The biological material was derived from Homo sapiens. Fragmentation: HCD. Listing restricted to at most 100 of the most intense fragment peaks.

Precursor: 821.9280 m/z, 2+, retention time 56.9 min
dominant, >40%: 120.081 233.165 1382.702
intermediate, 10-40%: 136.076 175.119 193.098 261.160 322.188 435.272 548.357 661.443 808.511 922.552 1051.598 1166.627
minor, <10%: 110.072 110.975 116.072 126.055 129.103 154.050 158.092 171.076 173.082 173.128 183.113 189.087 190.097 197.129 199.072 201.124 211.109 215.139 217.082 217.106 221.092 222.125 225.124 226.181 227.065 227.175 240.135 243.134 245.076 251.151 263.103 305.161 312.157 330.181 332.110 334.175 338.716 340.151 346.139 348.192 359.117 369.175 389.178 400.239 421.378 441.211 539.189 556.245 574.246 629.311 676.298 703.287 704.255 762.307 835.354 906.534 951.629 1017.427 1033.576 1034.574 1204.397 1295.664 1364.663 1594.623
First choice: FLSEDENFLLLFR [99%]
Molecular formula: C78H115N17O22
Precursor error: +0.7 ppm
Matched intensity: 84%
Backbone bonds with an ion: 11 of 12
Protein match: Secretagogin (SCGN, O76038)
Species: Homo sapiens
Interpreted peaks:
* 120.08 = imm(F)
* 233.17 = a(2)+
* 1382.70 = y(11)+
* 435.27 = y(3)+
* 548.36 = y(4)+
* 661.44 = y(5)+
* 1166.63 = y(9)+
* 322.19 = y(2)+
* 261.16 = b(2)+
* 922.55 = y(7)+
* 1051.60 = y(8)+
* 175.12 = y(1)+
* 808.51 = y(6)+
* 1295.66 = y(10)+
* 217.08 = internal-SE
* 332.11 = internal-SED
* 330.18 = b(3)-H2O+
* 189.09 = internal-SE-CO
* 158.09 = y(1)-NH3+
* 348.19 = b(3)+
* 305.16 = y(2)-NH3+
* 245.08 = internal-ED
* 1034.57 = y(8)-NH3+
* 1033.58 = y(8)-H2O+
* 199.07 = internal-SE-H2O
* 201.12 = internal-LS
* 835.35 = b(7)+
* 703.29 = b(6)-H2O+
* 574.25 = b(5)-H2O+
* 173.13 = internal-LS-CO
* 227.18 = internal-LL
* 183.11 = internal-LS-H2O
* 227.07 = internal-ED-H2O